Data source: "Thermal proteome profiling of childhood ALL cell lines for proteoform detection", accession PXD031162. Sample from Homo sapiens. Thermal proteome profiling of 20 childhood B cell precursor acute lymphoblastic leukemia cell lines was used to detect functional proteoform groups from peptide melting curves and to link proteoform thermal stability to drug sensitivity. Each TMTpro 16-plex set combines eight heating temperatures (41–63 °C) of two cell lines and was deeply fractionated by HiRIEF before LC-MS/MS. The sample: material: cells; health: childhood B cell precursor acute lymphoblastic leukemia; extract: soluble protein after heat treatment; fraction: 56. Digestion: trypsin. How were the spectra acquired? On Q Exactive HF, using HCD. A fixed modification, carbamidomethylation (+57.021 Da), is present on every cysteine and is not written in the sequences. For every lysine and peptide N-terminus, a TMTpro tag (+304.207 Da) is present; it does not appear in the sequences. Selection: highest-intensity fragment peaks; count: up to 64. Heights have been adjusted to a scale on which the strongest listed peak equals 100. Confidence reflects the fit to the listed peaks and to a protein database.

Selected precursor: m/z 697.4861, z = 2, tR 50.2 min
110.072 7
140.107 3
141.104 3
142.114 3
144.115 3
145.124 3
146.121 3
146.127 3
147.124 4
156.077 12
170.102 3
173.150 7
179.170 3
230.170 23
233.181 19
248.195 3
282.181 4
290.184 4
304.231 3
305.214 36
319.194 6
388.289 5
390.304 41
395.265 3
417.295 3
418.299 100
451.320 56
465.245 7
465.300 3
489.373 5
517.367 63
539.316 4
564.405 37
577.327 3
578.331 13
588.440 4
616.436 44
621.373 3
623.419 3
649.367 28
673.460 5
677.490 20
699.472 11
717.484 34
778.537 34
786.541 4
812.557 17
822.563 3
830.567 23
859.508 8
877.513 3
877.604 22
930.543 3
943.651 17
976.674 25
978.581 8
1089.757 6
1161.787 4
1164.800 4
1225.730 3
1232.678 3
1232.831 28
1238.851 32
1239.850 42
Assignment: IVVTLLK
Assignment confidence: 90%
Alternatives: IVVTILK (10%)
I/L variants: identical fragment masses.
Calculated monoisotopic mass: 1392.9565 Da; Intensity explained: 63%; Observed mass: 1392.958 Da
Matched peaks under the best match:
305.21 intact tag
390.30 a1
418.30 b1
451.32 y1
489.37 a2
517.37 b2
564.41 y2
588.44 a3
616.44 b3
677.49 y3
699.47 b4-H2O
717.48 b4
778.54 y4
812.56 b5-H2O
830.57 b5
877.60 y5
943.65 b6
976.67 y6